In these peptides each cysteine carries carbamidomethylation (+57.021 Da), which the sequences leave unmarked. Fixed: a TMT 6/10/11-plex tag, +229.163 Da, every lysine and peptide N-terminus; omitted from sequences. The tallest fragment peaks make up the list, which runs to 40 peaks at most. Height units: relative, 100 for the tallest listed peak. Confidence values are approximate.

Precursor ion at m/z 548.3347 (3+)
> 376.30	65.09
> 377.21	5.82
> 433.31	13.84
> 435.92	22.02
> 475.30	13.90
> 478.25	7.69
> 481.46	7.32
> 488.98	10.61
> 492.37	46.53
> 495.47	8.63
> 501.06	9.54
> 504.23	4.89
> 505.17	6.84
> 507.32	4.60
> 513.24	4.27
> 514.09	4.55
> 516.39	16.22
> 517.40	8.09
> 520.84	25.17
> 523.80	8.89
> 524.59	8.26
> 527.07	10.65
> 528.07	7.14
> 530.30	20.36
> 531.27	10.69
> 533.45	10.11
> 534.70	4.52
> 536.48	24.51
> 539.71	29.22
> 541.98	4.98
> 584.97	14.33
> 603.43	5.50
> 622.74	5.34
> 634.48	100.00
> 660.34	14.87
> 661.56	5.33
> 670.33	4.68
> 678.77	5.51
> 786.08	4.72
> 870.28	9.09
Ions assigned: {"y1": 376.30, "y2": 475.30, "y3": 603.43, "y4": 660.34, "b5": 670.33, "b7": 870.28, "b7^2": 435.92, "b8^2": 492.37, "b9^2": 520.84, "b10^2": 584.97, "b11^2": 634.48, "y1 isotope": 377.21}
Proposed peptide: AAGLQAEIGQVK [firm]
Modifications: only the fixed ones | Protein match: ELKS/Rab6-interacting/CAST family member 1 (ERC1, Q8IUD2) | Order not shown by the fragments: A1-Q5, A6-E7

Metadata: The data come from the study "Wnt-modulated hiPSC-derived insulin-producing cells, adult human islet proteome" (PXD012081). Species: Homo sapiens. Experimental condition: run type: fraction series; material: hiPSC-derived pancreatic endocrine cells and adult pancreatic islets (mixed in TMT pool); extract: basic pH reversed-phase peptide fraction. Proteins were cut into peptides with trypsin. MS/MS on Orbitrap Fusion, fragmentation by CID. Fragment tolerance: 0.5 m/z.